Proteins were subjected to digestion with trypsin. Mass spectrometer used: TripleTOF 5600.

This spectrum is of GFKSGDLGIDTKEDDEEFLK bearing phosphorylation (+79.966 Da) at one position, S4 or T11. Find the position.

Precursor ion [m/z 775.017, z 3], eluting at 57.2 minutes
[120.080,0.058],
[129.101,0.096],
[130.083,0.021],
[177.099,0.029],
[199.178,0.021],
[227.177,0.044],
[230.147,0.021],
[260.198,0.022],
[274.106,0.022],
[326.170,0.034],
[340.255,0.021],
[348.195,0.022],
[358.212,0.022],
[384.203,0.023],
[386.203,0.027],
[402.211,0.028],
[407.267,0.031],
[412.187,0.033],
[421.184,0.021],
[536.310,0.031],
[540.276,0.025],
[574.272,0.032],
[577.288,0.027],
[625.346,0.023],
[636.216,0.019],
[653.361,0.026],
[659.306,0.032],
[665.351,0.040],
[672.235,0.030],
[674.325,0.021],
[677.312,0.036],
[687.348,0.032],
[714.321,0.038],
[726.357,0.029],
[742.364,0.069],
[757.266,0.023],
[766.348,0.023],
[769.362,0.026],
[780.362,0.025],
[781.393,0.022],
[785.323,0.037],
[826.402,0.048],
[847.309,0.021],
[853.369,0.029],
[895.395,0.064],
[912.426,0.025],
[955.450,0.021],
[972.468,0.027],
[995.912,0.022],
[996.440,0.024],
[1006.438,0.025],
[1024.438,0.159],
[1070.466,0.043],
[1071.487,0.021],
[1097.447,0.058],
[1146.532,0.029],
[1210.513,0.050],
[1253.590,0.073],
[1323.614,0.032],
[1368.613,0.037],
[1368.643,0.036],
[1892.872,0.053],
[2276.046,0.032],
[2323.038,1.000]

Site = S4; peptide = GFKS[Phospho]GDLGIDTKEDDEEFLK. S4, not T11, is consistent with y14++ at 826.402, b10+ at 1070.466 and y10+ at 1253.590.

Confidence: 99%
Fragment assignments:
- 120.080: imm F
- 129.101: y1-H2O+
- 177.099: a2+
- 260.198: y2+
- 402.211: b4-H3PO4+
- 407.267: y3+
- 536.310: y4+
- 574.272: b6-H3PO4+
- 665.351: y5+
- 672.235: b6+
- 687.348: b7-H3PO4+
- 742.364: parent-H3PO4+++
- 780.362: y6+
- 785.323: b7+
- 826.402: y14++
- 895.395: y7+
- 912.426: y16++
- 972.468: b10-H3PO4+
- 995.912: y17++
- 1006.438: y8-H2O+
- 1024.438: y8+
- 1070.466: b10+
- 1253.590: y10+
- 1368.613: y11+
- 1892.872: y17-H3PO4+
- 2323.038: parent+